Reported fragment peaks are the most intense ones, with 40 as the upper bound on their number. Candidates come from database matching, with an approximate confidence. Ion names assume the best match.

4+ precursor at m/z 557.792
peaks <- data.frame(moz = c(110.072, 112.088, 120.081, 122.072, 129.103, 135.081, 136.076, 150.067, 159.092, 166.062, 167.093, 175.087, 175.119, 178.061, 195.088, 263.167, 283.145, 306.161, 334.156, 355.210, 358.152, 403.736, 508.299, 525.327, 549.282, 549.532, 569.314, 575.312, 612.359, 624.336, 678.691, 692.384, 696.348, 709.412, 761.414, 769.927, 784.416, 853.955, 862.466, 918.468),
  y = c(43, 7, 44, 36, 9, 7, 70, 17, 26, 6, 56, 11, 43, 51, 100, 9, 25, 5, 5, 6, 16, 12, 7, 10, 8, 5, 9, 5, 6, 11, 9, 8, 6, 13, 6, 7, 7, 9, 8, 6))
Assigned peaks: 110.072: imm(H), 112.088: imm(R-NH3), 120.081: imm(F), 136.076: imm(Y), 159.092: imm(W), 167.093: a2, 175.119: y1, 195.088: b2, 263.167: y4^2+, 306.161: int FW-CO, 334.156: int FW, 355.210: y6^2+, 358.152: b3, 403.736: y7^2+, 508.299: y4-NH3, 525.327: y4, 569.314: y10^2+, 575.312: y14^3+, 612.359: y5, 624.336: y15^3+, 678.691: y16^3+, 692.384: y6-NH3, 709.412: y6, 853.955: y14-NH3^2+, 862.466: y14^2+
Putative peptide: GHYFWMLRPFSPPSPPRR
Assignment confidence: 99%
Modifications: none | Molecular formula: C106H150N30O22S | Theoretical neutral mass: 2227.1262 Da | Intensity explained: 72% | Cleavages seen: 9 of 17 | From protein: SMB domain-containing protein (F6VTD3) | Neutral mass: 2227.139 Da

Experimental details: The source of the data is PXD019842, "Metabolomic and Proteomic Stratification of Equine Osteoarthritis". The analysed material came from Equus caballus. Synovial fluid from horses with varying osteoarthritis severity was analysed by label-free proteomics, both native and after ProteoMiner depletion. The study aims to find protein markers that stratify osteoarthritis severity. Conditions of this sample: material: synovial fluid; extract: native (no depletion). The digestion used trypsin. MS/MS acquired on Q Exactive.